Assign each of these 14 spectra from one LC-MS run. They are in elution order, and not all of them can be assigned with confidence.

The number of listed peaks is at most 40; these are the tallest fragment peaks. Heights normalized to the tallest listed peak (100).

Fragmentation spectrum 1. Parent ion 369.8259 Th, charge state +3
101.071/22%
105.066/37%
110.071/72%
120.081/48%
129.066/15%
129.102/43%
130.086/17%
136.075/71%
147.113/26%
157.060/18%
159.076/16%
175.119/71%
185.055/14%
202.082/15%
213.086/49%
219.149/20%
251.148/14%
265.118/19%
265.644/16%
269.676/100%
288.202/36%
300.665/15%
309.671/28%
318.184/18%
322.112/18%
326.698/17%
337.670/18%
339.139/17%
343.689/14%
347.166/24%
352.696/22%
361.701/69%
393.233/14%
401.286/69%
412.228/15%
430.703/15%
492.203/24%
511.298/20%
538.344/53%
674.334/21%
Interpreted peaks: 175.12: y1, 265.64: y4^2, 674.33: y6, 337.67: y6^2, 430.70: y8^2, 110.07: H immonium, 120.08: F immonium
Possible identities: {"SC(cam)GESGHFAR": "55%", "other": "45%"}

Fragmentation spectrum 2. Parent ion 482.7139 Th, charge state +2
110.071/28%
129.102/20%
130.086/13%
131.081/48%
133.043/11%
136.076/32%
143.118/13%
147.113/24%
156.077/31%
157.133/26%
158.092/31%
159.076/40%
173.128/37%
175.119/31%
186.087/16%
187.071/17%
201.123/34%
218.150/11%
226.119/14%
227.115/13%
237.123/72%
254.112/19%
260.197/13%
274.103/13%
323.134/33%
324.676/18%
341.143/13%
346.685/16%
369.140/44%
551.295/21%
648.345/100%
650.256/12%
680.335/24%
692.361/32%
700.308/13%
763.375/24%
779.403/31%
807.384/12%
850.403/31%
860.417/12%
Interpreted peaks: 156.08: y1, 227.12: y2, 700.31: y6, 226.12: y4-H2O^2, 237.12: a2, 110.07: H immonium, 133.04: C(cam) immonium, 136.08: Y immonium
Possible identities: {"TYC(cam)AEIAH": "50%", "other": "50%"}

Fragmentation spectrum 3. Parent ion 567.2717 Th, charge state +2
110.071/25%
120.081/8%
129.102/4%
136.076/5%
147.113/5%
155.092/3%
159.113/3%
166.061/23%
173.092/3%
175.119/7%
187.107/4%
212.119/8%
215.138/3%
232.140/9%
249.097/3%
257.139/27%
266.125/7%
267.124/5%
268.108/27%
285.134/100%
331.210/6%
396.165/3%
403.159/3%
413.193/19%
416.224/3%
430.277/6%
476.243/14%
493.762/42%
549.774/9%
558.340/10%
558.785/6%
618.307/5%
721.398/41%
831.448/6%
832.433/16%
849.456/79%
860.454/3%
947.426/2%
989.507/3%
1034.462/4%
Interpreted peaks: 147.11: y1, 618.31: y6, 947.43: y9, 1034.46: y10, 187.11: b2, 129.10: y1-H2O, 159.11: a2
Possible identities: {"VSDDVGLDADK": "70%", "other": "30%"}

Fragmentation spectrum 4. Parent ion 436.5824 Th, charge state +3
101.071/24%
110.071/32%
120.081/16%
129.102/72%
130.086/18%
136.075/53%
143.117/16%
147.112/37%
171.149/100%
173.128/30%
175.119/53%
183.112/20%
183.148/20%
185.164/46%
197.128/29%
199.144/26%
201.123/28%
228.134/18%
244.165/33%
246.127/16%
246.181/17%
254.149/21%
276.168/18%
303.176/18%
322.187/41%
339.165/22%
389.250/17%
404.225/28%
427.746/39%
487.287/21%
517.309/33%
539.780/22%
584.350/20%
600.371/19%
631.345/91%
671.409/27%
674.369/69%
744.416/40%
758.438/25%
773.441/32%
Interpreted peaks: 147.11: y1, 129.10: y1-H2O, 130.09: y1-NH3, 539.78: y9-NH3^2, 773.44: b7-NH3, 185.16: a2, 101.07: Q immonium, 110.07: H immonium
Possible identities: {"IVQAIHQEELK": "55%", "LSVNGNTSKFIK": "15%", "other": "30%"}
Different peptides fit this precursor.

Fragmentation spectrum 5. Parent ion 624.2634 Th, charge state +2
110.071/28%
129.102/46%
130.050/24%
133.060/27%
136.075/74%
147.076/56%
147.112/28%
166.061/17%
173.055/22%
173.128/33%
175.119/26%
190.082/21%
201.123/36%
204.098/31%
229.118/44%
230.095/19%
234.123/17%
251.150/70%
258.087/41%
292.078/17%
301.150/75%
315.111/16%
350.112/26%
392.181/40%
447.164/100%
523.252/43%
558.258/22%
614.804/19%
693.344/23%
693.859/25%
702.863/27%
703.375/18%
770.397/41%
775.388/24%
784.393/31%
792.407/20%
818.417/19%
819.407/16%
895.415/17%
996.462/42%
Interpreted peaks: 133.06: y1, 190.08: y2, 350.11: y3, 447.16: y4, 173.06: y2-NH3
Possible identities: {"QETVEDVPC(cam)GN": "60%", "other": "40%"}

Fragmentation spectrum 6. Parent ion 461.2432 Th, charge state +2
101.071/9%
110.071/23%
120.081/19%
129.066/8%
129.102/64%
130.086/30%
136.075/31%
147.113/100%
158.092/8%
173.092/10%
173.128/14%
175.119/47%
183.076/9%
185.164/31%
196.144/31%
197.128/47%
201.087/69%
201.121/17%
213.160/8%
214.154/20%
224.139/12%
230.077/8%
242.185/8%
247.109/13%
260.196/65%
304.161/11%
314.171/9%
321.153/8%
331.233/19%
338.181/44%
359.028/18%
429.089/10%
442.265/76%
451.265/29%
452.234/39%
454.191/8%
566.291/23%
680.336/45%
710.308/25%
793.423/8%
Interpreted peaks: 175.12: y1, 338.18: y2, 451.27: y3, 566.29: y4, 680.34: y5, 793.42: y6, 158.09: y1-NH3, 321.15: y2-NH3, 224.14: b2-H2O, 454.19: b4-NH3, 101.07: a1, 214.15: a2, 452.23: prec-H2O^2, 136.08: Y immonium
Possible identities: {"QLNDIYR": "99%"}
Molecular formula: C40H64N12O13
Matched intensity: 31%
Backbone bonds with an ion: 6 of 6

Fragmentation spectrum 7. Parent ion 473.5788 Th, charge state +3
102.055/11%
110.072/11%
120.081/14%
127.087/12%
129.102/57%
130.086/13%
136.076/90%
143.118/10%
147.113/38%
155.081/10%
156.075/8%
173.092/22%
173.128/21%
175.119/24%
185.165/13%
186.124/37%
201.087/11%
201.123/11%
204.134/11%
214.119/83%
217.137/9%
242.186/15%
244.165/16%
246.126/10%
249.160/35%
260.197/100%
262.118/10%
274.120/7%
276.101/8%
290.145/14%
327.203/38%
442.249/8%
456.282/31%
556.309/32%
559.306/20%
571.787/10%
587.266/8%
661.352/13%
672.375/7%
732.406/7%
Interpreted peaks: 147.11: y1, 204.13: y2, 556.31: y6, 571.79: y11^2, 129.10: y1-H2O, 130.09: y1-NH3, 186.12: y2-H2O, 249.16: a2, 136.08: Y immonium
Possible identities: {"YIDDLKDPGPTGK": "80%", "other": "20%"}

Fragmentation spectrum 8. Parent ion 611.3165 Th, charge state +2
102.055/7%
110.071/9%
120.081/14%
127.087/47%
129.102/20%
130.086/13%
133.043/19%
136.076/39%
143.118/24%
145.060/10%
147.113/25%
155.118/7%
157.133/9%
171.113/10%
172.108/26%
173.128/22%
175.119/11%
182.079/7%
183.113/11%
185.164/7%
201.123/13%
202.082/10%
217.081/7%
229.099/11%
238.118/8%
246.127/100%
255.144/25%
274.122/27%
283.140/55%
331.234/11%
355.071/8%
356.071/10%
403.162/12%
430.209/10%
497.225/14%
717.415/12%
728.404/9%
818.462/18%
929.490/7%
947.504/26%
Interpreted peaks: 147.11: y1, 331.23: y3, 717.42: y7, 818.46: y8, 947.50: y9, 274.12: b2, 403.16: b3, 129.10: y1-H2O, 130.09: y1-NH3, 929.49: y9-H2O, 133.04: a1, 246.13: a2, 102.06: E immonium
Possible identities: {"C(cam)LETGETVAIK via the M+1 peak": "99%"}
Molecular formula: C51H89N13O19S
Matched intensity: 41%
Backbone bonds with an ion: 5 of 10

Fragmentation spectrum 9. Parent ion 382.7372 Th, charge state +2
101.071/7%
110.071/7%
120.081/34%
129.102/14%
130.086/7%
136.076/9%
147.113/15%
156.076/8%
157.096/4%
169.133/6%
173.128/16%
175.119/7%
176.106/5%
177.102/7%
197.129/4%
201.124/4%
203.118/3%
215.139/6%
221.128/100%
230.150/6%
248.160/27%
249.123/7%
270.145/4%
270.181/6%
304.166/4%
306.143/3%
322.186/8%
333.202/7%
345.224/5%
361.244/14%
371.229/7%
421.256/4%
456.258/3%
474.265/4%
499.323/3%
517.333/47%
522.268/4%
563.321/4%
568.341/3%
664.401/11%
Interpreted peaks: 156.08: y1, 568.34: y5, 333.20: y6^2, 197.13: b2, 169.13: a2, 270.18: a3, 110.07: H immonium
Possible identities: {"VPTVVLH": "25%", "other": "75%"}

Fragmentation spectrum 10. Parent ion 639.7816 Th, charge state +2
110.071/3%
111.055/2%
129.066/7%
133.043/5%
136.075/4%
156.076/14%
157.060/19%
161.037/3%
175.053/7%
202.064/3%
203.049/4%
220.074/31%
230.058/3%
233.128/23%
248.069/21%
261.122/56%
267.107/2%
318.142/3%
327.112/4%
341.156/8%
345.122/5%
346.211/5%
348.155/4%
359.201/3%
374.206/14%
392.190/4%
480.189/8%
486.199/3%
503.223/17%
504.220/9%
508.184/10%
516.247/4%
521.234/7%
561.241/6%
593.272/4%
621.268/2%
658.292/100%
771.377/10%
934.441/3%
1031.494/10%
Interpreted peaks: 156.08: y1, 341.16: y3, 504.22: y4, 561.24: y5, 658.29: y6, 771.38: y7, 934.44: y8, 1031.49: y9, 516.25: y9^2, 248.07: b2, 345.12: b3, 508.18: b4, 621.27: b5, 267.11: y2-NH3, 230.06: b2-H2O, 327.11: b3-H2O, 133.04: a1, 220.07: a2, 480.19: a4, 593.27: a5, 233.13: int(PY-CO), 261.12: int(PY), 318.14: int(PGY), 348.16: int(SPY), 374.21: int(PYI), 503.22: int(PGYGQ), 110.07: H immonium, 136.08: Y immonium
Possible identities: {"C(cam)SPYIPGYGQH": "99%"}
Molecular formula: C57H79N15O17S
Matched intensity: 85%
Backbone bonds with an ion: 8 of 10

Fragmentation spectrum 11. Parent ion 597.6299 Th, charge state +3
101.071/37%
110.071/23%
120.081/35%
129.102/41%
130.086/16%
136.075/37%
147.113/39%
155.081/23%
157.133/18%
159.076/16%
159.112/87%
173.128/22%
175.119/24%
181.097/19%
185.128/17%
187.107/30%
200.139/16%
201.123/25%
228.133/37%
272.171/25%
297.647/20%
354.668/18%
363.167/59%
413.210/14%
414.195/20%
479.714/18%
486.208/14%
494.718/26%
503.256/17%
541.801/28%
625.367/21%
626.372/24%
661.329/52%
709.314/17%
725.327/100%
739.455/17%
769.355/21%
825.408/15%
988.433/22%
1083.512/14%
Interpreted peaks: 147.11: y1, 725.33: y6, 363.17: y6^2, 185.13: b2, 414.20: b4, 825.41: b8, 129.10: y1-H2O, 130.09: y1-NH3, 661.33: y6-CH4SO, 709.31: b7-NH3, 157.13: a2, 101.07: Q immonium, 136.08: Y immonium
Possible identities: {"IADNPTNVQLPGM(ox)YNK": "90%"}
Molecular formula: C77H123N21O26S
Matched intensity: 42%
Backbone bonds with an ion: 5 of 15

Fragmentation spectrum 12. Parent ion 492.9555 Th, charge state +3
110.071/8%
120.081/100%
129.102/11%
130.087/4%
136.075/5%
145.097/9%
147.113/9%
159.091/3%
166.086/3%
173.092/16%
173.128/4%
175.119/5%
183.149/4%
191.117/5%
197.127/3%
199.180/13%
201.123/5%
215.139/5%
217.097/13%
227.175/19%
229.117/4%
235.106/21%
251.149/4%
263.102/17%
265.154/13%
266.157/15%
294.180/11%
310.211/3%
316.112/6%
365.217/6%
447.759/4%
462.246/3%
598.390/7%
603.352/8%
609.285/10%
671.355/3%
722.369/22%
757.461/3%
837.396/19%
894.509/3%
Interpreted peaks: 175.12: y1, 757.46: y6, 894.51: y7, 447.76: y7^2, 603.35: y10^2, 173.09: b2, 145.10: a2, 110.07: H immonium
Possible identities: {"TAVPTIHQIILDR": "75%", "LTVDKNLVEVFAK via the M+1 peak": "5%", "other": "20%"}
Different peptides fit this precursor.

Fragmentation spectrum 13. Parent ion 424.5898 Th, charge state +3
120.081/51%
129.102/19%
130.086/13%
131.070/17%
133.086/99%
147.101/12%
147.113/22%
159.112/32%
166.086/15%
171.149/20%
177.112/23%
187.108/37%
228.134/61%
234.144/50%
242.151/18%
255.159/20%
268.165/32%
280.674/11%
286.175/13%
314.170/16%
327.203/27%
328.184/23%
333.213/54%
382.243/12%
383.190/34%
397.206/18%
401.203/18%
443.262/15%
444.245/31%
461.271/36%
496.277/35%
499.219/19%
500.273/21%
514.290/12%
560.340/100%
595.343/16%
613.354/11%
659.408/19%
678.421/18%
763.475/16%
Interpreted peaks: 147.11: y1, 234.14: y2, 333.21: y3, 461.27: y4, 560.34: y5, 280.67: y5^2, 659.41: y6, 187.11: b2, 286.18: b3, 500.27: b5, 613.35: b6, 129.10: y1-H2O, 130.09: y1-NH3, 443.26: y4-H2O, 444.25: y4-NH3, 268.17: b3-H2O, 595.34: b6-H2O, 159.11: a2, 228.13: int(VQ), 314.17: int(VVD), 327.20: int(VVQ), 328.18: int(VDL), 401.20: int(SVVD)
Possible identities: {"VSVVDLVVQVSK": "99%"}
Molecular formula: C57H102N14O18
Matched intensity: 61%
Backbone bonds with an ion: 9 of 11

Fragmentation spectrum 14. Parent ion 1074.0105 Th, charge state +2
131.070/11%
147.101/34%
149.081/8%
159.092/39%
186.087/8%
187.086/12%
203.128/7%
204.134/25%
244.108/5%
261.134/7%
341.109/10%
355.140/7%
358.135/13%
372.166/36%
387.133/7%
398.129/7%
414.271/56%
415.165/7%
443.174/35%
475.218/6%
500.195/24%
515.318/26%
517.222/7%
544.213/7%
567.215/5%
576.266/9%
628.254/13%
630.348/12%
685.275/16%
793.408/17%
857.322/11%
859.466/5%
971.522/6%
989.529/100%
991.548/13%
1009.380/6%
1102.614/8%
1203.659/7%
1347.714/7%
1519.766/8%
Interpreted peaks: 204.13: y2, 414.27: y4, 515.32: y5, 630.35: y6, 793.41: y7, 989.53: y9, 1102.61: y10, 1203.66: y11, 1347.71: y13, 1519.77: y15, 443.17: b3, 500.20: b4, 628.25: b5, 685.28: b6, 857.32: b8, 971.52: y9-H2O, 186.09: int(GQ), 244.11: int(WG), 358.14: int(GQGD), 372.17: int(WGQ), 475.22: int(PVYD), 576.27: int(PVYDT), 159.09: W immonium
Possible identities: {"C(pyrocam)IWGQGDGSTIPVYDTPIGK": "70%", "other": "30%"}

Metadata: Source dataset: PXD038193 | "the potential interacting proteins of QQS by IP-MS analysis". Origin (species): Arabidopsis thaliana. Recorded for this sample: material: anthers; time: flower stage 12-15; genotype: QQS overexpression (35S:QQS-GFP); extract: anti-GFP immunoprecipitation. Protein digestion was performed with trypsin. Measured on LTQ (HCD).